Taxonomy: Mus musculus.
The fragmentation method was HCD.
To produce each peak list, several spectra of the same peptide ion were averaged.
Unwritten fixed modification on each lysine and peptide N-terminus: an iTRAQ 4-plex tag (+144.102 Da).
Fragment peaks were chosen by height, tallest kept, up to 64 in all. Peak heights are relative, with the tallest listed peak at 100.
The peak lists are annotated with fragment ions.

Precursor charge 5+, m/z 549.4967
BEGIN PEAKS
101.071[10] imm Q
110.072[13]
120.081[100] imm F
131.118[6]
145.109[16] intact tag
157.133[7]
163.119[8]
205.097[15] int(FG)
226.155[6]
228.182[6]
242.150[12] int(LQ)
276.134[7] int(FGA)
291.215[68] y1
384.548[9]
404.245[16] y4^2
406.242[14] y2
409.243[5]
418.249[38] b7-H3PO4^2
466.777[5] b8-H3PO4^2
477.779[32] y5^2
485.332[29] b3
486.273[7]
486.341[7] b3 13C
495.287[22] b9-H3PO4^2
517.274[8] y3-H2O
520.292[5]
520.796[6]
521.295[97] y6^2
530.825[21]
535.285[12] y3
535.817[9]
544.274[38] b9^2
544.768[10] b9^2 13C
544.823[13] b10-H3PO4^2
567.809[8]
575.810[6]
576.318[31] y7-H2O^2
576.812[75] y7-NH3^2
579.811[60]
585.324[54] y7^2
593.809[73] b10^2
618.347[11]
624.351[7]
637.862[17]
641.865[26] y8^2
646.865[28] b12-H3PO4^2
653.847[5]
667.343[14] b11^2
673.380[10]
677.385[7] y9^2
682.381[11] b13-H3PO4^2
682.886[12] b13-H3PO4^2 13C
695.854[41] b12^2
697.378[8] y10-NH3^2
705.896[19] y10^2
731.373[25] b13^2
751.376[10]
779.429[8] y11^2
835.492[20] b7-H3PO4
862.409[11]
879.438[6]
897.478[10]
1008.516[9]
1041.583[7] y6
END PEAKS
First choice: ALRPPSS[+79.9663]PGVFGALQSFKEDK (favoured); or ALRPPS[+79.9663]SPGVFGALQSFKEDK (outside chance)
From protein: Lysine-specific demethylase PHF2 (Phf2, Q9WTU0); Protein positions: 645-665